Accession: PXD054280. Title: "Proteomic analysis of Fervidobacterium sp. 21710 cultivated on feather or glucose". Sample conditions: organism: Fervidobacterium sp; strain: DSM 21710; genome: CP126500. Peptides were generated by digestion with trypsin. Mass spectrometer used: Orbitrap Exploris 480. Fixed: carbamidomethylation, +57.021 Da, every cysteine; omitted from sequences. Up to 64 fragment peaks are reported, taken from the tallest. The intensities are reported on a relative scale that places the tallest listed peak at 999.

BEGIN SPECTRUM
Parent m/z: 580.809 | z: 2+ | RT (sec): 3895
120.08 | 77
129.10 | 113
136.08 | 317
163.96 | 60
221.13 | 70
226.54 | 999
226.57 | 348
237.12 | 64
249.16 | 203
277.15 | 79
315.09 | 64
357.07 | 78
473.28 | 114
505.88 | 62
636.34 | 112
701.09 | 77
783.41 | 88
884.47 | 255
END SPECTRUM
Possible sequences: {"LYTFYIANR": "99%"}
Formula: C56H81N13O14
Monoisotopic mass: 1159.6026 Da
Share of listed intensity explained: 39%
Bonds covered: 4 of 8
Peak identities:
- y4, 473.28
- y5, 636.34
- y6, 783.41
- y7, 884.47
- b2, 277.15
- a2, 249.16
- F immonium, 120.08
- Y immonium, 136.08